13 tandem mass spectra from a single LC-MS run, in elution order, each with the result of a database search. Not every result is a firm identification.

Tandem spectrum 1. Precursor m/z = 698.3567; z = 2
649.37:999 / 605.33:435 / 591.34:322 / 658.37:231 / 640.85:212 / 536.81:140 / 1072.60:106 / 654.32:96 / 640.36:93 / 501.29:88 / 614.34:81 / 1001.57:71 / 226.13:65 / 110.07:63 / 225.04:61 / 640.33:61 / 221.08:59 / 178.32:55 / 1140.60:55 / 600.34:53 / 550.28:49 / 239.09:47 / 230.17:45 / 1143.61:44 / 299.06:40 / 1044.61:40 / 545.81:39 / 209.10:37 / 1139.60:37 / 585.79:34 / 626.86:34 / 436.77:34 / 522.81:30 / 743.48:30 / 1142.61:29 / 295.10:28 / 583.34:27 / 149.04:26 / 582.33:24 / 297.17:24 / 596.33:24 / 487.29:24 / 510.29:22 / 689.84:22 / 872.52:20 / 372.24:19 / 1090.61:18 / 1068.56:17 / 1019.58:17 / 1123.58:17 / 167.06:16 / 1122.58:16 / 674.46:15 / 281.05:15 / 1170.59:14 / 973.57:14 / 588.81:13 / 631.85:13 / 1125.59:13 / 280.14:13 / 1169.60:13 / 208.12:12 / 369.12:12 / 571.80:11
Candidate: not identified

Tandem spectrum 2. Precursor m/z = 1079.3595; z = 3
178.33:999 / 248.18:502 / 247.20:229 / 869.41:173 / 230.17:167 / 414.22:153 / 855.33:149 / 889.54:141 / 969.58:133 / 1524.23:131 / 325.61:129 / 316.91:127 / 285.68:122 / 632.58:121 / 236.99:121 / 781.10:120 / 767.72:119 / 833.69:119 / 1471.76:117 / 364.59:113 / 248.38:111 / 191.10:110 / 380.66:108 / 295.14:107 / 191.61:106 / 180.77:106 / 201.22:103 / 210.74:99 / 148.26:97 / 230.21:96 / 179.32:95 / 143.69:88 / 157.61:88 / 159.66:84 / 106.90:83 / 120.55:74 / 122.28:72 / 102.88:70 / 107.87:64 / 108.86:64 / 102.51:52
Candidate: unassigned

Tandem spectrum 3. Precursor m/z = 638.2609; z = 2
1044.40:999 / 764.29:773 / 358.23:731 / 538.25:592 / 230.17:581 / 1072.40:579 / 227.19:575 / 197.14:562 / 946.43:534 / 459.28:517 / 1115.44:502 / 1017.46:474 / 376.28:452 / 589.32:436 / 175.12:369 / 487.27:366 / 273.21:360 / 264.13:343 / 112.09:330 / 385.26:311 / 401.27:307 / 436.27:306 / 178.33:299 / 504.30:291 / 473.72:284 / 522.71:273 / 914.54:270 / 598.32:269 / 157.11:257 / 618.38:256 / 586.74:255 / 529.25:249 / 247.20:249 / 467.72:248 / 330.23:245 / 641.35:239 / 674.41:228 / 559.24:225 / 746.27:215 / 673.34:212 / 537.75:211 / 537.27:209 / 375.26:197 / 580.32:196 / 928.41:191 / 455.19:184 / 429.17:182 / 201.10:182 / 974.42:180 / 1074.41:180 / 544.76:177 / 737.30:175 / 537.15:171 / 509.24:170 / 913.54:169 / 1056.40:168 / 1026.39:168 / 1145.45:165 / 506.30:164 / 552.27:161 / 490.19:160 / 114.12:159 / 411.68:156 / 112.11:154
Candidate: no peptide assigned

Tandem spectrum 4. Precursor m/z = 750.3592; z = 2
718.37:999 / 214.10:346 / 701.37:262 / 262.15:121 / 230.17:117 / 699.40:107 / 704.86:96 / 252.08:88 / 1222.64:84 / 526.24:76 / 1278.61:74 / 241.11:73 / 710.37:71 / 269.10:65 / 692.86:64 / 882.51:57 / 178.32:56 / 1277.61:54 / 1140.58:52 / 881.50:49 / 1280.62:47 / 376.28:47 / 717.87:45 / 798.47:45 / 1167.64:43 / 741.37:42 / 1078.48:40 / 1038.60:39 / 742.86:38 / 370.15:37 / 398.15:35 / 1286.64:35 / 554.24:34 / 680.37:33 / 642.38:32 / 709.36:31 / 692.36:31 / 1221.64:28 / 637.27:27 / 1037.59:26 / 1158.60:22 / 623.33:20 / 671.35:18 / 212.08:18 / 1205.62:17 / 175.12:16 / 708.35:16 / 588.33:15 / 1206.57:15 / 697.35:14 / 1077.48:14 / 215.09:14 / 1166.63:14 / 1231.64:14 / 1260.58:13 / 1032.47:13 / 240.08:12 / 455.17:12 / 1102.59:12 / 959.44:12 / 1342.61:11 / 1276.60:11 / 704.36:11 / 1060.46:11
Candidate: (tmt)-GRS(ph)EEALADSR
Estimated probability: 0.40
Matched peaks: y1+ = 175.12; tag ion = 230.17; y2+ = 262.15; precursor-H3PO4++ = 701.37; y9-H3PO4+ = 959.44; b9-H3PO4+ = 1140.58

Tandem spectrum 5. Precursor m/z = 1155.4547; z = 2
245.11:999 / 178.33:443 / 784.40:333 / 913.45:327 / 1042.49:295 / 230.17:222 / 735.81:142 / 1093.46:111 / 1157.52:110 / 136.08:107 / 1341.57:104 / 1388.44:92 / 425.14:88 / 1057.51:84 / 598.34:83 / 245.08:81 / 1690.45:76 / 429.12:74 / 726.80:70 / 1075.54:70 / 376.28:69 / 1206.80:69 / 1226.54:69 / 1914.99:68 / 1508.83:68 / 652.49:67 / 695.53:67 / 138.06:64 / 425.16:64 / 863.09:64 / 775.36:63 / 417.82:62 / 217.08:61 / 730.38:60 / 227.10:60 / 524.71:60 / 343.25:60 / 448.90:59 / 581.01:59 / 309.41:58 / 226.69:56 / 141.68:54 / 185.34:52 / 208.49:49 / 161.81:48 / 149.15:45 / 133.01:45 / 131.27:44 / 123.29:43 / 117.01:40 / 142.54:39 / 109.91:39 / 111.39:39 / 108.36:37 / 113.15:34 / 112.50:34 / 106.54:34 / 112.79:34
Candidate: unidentified

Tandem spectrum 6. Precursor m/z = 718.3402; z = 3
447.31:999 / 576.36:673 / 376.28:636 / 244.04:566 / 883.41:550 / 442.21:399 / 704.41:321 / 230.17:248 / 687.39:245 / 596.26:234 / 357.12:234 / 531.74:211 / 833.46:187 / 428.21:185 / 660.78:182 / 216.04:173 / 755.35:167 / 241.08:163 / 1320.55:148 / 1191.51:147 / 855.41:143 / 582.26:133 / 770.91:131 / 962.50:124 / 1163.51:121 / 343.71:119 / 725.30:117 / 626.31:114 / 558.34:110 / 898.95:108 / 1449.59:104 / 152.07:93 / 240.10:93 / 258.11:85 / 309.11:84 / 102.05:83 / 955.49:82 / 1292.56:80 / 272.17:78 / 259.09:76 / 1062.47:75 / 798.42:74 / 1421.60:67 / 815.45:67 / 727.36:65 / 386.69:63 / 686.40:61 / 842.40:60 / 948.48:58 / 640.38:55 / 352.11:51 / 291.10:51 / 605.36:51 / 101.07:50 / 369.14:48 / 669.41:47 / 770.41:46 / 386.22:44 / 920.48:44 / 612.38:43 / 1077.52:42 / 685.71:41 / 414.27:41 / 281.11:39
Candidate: not identified

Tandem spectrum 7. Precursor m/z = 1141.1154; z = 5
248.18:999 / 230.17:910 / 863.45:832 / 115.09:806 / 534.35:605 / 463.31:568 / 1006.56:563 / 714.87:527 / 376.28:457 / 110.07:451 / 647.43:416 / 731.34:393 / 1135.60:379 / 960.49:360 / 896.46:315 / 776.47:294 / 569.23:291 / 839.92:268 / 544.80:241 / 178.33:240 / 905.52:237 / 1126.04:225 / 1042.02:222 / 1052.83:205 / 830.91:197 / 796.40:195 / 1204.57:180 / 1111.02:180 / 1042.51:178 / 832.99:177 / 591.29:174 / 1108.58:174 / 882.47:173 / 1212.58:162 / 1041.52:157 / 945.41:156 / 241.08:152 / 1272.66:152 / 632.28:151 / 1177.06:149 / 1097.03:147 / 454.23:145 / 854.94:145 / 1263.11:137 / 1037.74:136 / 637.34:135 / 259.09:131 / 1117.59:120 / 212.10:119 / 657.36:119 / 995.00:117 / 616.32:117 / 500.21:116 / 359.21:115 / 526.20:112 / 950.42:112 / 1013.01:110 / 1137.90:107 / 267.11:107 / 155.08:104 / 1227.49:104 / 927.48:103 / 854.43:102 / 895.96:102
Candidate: unknown

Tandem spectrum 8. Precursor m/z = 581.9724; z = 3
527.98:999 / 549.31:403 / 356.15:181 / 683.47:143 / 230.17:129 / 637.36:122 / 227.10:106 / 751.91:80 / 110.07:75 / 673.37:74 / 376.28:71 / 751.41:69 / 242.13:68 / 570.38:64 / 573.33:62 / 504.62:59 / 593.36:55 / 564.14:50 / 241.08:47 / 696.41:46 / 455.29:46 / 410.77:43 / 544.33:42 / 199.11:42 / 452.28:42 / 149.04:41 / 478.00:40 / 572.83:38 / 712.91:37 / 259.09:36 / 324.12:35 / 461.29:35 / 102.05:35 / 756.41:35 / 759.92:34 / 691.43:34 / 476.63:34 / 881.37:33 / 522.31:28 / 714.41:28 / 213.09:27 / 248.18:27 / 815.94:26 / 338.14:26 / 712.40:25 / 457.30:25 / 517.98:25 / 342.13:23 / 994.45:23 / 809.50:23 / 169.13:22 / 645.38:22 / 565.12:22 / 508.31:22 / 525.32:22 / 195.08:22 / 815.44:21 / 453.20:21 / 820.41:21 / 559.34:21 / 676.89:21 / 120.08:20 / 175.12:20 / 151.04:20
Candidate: (tmt)-SINEM(ox)LLS(ph)RLSR
Estimated probability: 0.15
Competing matches: (tmt)-SINEM(ox)LLSRLS(ph)R (0.15)
The fragments leave the site open.
Matched peaks (first sequence): imm E = 102.05; y1+ = 175.12; tag ion = 230.17; b3+ = 544.33; precursor-H3PO4+++ = 549.31; a4+ = 645.38; b4+ = 673.37; b5-CH4SO+ = 756.41; b5+ = 820.41

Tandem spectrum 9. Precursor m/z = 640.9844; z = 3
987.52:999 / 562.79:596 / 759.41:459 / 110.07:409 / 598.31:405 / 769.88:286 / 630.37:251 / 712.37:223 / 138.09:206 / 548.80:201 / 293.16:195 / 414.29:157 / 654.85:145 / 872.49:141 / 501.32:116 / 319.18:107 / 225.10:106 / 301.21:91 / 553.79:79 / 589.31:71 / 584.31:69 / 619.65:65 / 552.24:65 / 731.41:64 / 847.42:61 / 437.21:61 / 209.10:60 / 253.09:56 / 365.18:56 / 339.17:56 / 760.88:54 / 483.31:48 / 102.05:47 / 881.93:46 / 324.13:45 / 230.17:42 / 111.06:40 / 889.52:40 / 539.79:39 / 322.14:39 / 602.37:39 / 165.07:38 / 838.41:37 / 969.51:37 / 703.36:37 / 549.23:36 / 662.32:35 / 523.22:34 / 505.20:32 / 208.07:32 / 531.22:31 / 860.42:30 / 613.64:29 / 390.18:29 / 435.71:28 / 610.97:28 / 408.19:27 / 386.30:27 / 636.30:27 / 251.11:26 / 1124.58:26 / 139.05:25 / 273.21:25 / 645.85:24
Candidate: not identified

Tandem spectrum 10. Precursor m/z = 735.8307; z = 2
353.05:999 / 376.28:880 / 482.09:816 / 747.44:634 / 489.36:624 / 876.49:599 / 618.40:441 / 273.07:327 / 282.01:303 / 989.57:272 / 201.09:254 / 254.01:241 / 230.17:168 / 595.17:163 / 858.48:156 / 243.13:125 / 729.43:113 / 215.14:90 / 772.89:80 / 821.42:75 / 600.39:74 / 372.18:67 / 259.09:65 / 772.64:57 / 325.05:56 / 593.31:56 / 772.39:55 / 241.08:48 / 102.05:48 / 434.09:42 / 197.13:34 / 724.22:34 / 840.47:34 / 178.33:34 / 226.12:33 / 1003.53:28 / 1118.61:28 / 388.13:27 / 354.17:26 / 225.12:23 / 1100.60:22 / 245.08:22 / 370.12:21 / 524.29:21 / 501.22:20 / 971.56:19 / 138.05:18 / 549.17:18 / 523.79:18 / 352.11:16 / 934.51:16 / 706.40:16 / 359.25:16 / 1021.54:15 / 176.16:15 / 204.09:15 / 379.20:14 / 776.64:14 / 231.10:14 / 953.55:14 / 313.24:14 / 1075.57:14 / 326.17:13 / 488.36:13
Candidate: (ac)-M(ox)EEM(ox)EEELK(tmt)
Estimated probability: 0.70
Matched peaks: imm E = 102.05; int. EL-CO = 215.14; int. EL-H2O = 225.12; tag ion = 230.17; int. EE-CO = 231.10; int. EE-H2O = 241.08; int. EL = 243.13; int. EE = 259.09; int. EEL-H2O = 354.17; y1-NH3+ = 359.25; int. EEE-H2O = 370.12; int. EEL = 372.18; y1+ = 376.28; int. EEE = 388.13; y2+ = 489.36; int. EEEL = 501.22; b4+ = 595.17; y3-H2O+ = 600.39; y3+ = 618.40; b5+ = 724.22; y4-H2O+ = 729.43; y4+ = 747.44; y5-H2O+ = 858.48; y5+ = 876.49

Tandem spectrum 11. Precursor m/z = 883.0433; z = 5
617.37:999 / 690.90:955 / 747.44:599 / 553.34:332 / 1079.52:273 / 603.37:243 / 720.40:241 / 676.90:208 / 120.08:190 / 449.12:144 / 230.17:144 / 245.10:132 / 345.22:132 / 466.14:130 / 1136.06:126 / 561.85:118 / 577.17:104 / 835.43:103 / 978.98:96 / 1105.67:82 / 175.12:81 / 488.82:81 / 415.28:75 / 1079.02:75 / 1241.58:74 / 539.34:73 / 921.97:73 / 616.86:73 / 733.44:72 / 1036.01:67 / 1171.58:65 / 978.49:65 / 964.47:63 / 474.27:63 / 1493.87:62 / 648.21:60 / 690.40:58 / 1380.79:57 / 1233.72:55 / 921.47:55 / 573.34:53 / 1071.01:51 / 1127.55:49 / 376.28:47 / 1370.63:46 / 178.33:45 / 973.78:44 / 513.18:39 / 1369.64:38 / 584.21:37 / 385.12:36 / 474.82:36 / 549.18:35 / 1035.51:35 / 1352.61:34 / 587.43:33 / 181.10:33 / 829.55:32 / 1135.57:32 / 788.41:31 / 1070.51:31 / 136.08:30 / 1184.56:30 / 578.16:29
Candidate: no reliable match

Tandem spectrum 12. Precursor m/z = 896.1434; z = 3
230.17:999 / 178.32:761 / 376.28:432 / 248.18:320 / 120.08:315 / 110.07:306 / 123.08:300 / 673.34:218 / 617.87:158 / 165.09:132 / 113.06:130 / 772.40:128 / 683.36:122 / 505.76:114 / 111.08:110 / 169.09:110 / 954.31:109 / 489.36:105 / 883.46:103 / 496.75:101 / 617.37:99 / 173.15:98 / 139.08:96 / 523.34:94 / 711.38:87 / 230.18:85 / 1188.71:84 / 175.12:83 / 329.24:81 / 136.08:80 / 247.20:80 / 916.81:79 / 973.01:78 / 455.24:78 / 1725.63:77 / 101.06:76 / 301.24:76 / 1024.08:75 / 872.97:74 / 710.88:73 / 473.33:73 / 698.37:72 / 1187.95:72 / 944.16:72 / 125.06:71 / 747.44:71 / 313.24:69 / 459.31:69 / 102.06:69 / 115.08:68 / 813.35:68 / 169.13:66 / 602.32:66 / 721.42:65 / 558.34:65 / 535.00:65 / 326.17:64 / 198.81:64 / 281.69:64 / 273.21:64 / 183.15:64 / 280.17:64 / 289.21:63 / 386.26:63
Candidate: not identified

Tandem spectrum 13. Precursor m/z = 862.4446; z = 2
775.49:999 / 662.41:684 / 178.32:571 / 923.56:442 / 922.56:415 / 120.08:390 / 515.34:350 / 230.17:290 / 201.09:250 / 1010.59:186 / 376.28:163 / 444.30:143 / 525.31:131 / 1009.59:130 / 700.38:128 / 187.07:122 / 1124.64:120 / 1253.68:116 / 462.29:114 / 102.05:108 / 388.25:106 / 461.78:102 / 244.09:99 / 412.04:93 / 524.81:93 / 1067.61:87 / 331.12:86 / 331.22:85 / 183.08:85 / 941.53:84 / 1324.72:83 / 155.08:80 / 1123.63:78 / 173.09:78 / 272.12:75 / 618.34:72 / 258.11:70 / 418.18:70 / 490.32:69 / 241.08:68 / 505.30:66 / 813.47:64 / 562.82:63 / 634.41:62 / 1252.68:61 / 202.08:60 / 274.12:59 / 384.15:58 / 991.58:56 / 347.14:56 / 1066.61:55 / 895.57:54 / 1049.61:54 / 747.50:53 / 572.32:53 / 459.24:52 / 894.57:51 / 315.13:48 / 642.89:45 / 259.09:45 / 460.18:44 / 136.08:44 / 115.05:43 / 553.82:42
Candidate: no confident match

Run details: Sampled organism(s): Mus musculus. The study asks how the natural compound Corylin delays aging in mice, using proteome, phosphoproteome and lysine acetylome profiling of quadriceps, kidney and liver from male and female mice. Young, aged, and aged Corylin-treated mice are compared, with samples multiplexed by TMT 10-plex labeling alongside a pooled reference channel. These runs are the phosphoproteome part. Sample conditions: strain: C57BL/6J; material: quadriceps muscle; extract: TiO2 phosphopeptide enrichment (acetyl-lysine flow-through); sex: male; mixed groups: young, aged, aged + Corylin, pooled reference. Digestion of the proteins employed trypsin. The spectra were recorded on Orbitrap Fusion Lumos.